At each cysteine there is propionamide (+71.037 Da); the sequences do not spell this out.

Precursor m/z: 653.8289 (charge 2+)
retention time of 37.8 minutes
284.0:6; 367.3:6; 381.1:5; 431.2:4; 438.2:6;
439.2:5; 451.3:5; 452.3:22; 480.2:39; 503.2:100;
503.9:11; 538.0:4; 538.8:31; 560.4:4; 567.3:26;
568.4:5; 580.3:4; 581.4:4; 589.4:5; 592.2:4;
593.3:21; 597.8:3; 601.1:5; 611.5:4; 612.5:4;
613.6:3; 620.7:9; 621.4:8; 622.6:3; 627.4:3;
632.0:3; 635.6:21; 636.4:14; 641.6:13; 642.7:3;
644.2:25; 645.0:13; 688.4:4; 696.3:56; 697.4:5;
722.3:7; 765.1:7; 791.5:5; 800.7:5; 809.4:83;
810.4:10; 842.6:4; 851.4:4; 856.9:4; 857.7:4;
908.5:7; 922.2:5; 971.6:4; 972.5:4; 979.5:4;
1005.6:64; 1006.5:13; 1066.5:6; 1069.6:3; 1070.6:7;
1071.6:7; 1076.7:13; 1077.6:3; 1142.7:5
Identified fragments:
mz,ion
367.3,y3
381.1,b4-H2O
438.2,y4
480.2,b5-H2O
503.2,y9^2
538.8,y10^2
567.3,y5
568.4,y5+i
593.3,b6-H2O
611.5,b6
696.3,y6
697.4,y6+i
722.3,b7-H2O
809.4,y7
810.4,y7+i
851.4,b8-H2O
908.5,y8
979.5,b10-H2O
1005.6,y9
1006.5,y9+i
1076.7,y10
1077.6,y10+i
1142.7,b11-H2O
Possible sequences: {"ETAPVLEEAGYK": "very high, 99%"}
Modified residues: none | Theoretical neutral mass: 1305.6452 Da | Precursor error: -1.5 ppm | Precursor neutral mass: 1305.643 Da

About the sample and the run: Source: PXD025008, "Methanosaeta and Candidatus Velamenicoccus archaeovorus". The sample: run type: fraction series; organism: Methanosaeta and Candidatus Velamenicoccus archaeovorus (enrichment culture); material: cells; medium: methanogenic medium with limonene as carbon source; extract: 10 000 S pellet (10kS cells); fraction: gel slice 02. Protease for the digest: trypsin. Spectra from LTQ Orbitrap Velos, fragmentation method CID. Fragments were measured at unit resolution, so match them within 0.5 m/z.